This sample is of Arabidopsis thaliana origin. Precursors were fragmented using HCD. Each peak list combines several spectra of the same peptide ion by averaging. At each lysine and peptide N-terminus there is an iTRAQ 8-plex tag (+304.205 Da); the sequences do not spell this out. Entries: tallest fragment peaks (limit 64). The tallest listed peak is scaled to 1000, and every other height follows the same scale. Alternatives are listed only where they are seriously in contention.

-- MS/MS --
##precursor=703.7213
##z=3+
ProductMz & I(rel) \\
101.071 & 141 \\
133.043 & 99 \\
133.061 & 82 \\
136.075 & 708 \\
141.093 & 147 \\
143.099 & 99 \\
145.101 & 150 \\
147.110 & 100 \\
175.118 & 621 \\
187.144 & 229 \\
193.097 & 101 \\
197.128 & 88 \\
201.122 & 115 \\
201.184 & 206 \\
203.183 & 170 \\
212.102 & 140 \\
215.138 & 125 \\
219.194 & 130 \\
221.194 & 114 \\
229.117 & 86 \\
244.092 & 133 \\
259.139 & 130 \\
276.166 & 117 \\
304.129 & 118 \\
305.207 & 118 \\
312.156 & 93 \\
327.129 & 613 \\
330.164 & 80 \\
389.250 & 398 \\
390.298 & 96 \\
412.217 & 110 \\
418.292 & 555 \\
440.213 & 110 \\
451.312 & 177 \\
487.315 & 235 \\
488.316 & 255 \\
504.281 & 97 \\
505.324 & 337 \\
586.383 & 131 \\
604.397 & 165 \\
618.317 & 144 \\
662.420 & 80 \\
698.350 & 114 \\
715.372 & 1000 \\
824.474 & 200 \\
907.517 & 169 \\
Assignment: LSVGYTLDQIPNDITR
Match confidence: 99%
Lower-ranked matches: none close
Modifications: only the fixed ones
Formula: C86[13C]7H153N24[15N]O30
Calculated mass: 2108.1420 Da
Backbone bonds with an ion: 10 of 15
From protein: Carbamoyl phosphate synthase arginine-specific large chain, chloroplastic (CARB, Q42601)
Species: Arabidopsis thaliana
Explained peaks: 101.071 is Q immonium | 136.075 is Y immonium | 175.118 is y1 | 187.144 is internal TL-CO | 197.128 is internal TL-H2O | 201.122 is internal LD-CO | 212.102 is internal PN | 215.138 is internal TL | 229.117 is internal LD | 244.092 is internal DQ | 259.139 is y2-NH3 | 276.166 is y2 | 305.207 is cleaved tag | 312.156 is internal TLD-H2O | 327.129 is internal PND | 330.164 is internal TLD | 389.250 is y3 | 390.298 is a1 | 418.292 is b1 | 440.213 is internal IPND | 487.315 is b2-H2O | 504.281 is y4 | 505.324 is b2 | 586.383 is b3-H2O | 604.397 is b3 | 618.317 is y5 | 698.350 is y6-NH3 | 715.372 is y6 | 824.474 is b5 | 907.517 is b6-H2O